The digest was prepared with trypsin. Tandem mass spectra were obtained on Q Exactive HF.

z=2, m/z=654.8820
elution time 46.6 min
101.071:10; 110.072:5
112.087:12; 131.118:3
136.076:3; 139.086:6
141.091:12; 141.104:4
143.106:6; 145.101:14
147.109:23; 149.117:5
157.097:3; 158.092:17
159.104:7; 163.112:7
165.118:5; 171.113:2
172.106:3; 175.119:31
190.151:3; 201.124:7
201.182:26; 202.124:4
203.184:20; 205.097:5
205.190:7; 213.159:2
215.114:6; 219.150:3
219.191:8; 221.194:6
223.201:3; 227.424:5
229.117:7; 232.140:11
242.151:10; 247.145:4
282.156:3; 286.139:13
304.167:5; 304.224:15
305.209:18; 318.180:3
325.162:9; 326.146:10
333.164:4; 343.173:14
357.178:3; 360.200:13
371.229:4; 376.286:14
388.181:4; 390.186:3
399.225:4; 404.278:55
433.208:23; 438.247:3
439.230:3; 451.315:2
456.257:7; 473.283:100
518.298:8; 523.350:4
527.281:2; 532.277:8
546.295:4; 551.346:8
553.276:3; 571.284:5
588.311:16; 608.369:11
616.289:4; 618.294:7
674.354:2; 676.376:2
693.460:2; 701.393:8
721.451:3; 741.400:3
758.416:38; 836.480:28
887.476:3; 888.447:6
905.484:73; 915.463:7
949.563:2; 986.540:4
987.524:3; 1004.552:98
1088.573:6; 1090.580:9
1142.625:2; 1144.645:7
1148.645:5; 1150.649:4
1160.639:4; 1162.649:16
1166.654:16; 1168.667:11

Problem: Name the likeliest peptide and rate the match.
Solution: [+304.2054]-VFGLDIQGR
Assignment confidence: confident, 99%

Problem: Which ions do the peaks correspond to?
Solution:
473.283 y_4
905.484 y_8
404.278 b_1
758.416 y_7
175.119 y_1
836.480 b_5
433.208 int FGLD
158.092 y_1-NH3
588.311 y_5
376.286 a_1
343.173 y_3-NH3
286.139 int GLD
360.200 y_3
112.087 R-NH3 immonium
232.140 y_2
608.369 b_3
242.151 int IQ
101.071 Q immonium
701.393 y_6
551.346 b_2
456.257 y_4-NH3
201.124 int LD-CO
229.117 int LD
215.114 y_2-NH3
888.447 y_8-NH3
571.284 y_5-NH3
205.097 int FG
523.350 a_2
399.225 int GLDI
318.180 int FGL
887.476 y_8-H2O
357.178 int DIQ
721.451 b_4
693.460 a_4
949.563 b_6
171.113 int GL

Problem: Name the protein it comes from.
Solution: Mitochondrial amidoxime reducing component 2 (MTARC2, A0A452FHU0), residues 150 to 158.